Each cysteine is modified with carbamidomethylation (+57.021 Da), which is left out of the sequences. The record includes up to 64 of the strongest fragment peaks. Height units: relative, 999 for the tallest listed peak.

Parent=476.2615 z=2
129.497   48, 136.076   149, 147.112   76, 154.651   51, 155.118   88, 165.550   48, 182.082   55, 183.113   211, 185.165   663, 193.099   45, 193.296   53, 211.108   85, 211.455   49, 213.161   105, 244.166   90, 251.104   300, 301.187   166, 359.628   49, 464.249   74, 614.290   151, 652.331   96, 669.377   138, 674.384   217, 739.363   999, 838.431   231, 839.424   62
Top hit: IVSTSYGPK
Estimated confidence: high, 99%
Modified residues: none
Formula: C43H70N10O14
Explained intensity: 69%
Cleavages seen: 7 of 8
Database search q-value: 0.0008
Labelled peaks:
136.076	imm Y
147.112	y1
185.165	a2
213.161	b2
244.166	y2
251.104	int. SY
301.187	y3
464.249	y4
652.331	y6
739.363	y7
838.431	y8

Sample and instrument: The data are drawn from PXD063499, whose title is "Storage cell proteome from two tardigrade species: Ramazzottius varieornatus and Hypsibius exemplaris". The study's record names Ramazzottius varieornatus and Hypsibius exemplaris. Proteolysis was carried out with trypsin. The instrument in this experiment was Orbitrap Exploris 480; ions were fragmented by HCD.